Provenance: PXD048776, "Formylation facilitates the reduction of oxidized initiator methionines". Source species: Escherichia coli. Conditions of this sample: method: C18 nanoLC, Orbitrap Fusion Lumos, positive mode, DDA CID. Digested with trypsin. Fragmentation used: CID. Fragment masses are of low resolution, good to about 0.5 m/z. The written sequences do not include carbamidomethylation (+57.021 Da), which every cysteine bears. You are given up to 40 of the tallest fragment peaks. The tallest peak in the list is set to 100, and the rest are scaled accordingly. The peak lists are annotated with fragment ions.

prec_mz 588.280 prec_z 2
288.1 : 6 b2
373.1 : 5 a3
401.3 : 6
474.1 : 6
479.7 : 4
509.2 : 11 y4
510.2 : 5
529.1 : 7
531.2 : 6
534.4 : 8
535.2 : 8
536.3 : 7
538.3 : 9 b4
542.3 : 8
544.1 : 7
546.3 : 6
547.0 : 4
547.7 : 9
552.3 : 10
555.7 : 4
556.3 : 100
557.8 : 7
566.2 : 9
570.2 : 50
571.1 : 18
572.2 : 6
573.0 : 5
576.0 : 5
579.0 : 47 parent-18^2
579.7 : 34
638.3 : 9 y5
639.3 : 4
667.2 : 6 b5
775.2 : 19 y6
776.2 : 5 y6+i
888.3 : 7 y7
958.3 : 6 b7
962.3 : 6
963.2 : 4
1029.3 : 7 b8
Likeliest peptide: [Acetyl]-MNLHEYQAK, 99%
Modified residues: acetylation on the N-terminus; Elemental formula: C51H78N14O16S; Theoretical neutral mass: 1174.5441 Da; Share of listed intensity explained: 28%; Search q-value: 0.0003; Order not shown by the fragments: M1-N2, Y6-Q7